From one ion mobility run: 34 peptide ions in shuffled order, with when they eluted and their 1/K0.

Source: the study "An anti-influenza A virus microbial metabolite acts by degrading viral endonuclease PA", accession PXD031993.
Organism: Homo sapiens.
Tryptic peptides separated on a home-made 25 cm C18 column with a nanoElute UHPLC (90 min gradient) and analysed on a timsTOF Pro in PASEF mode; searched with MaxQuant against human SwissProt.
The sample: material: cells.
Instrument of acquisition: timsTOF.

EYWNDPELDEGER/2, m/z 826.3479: 40.3 min, 1/K0 1.049
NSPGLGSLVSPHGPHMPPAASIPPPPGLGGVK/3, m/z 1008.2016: 60.7 min, 1/K0 1.129
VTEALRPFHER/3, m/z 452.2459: 16.2 min, 1/K0 0.780
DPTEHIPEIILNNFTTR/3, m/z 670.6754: 74.3 min, 1/K0 0.870
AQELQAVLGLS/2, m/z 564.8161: 68.0 min, 1/K0 0.900
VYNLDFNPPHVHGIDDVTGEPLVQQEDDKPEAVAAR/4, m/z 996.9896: 58.3 min, 1/K0 0.975
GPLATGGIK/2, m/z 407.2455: 17.4 min, 1/K0 0.775
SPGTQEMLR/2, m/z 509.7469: 15.8 min, 1/K0 0.852
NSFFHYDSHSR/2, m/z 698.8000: 18.7 min, 1/K0 0.988
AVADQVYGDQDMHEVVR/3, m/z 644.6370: 31.3 min, 1/K0 0.900
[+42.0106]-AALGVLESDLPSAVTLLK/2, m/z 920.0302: 89.8 min, 1/K0 1.194
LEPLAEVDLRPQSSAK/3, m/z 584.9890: 43.2 min, 1/K0 0.883
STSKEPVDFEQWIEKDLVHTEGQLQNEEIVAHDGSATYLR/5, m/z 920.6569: 77.7 min, 1/K0 1.099
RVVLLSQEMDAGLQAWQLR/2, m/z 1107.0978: 71.8 min, 1/K0 1.266
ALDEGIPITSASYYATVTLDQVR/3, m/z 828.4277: 80.7 min, 1/K0 1.064
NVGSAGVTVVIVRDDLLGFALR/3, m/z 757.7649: 84.4 min, 1/K0 1.024
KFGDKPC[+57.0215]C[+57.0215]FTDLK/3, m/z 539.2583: 26.4 min, 1/K0 0.849
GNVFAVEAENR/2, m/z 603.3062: 29.8 min, 1/K0 0.925
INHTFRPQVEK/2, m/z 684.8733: 9.8 min, 1/K0 1.014
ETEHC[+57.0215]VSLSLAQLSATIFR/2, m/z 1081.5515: 80.3 min, 1/K0 1.261
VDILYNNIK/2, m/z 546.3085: 40.3 min, 1/K0 0.892
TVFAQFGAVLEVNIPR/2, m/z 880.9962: 82.7 min, 1/K0 1.129
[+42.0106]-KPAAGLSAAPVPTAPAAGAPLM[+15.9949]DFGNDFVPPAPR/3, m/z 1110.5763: 77.0 min, 1/K0 1.136
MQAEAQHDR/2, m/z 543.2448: 5.9 min, 1/K0 0.874
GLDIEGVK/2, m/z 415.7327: 29.4 min, 1/K0 0.793
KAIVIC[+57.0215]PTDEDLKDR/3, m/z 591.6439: 25.2 min, 1/K0 0.870
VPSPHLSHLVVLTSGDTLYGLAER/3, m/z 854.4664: 62.9 min, 1/K0 1.020
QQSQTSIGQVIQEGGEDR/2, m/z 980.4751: 35.2 min, 1/K0 1.137
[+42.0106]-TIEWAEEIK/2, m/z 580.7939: 7.8 min, 1/K0 0.940
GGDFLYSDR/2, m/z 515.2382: 28.6 min, 1/K0 0.865
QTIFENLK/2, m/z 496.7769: 38.3 min, 1/K0 0.863
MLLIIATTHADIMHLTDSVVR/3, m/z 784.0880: 79.4 min, 1/K0 1.006
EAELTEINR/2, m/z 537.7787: 20.9 min, 1/K0 0.873
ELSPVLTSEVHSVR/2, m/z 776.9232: 37.2 min, 1/K0 1.130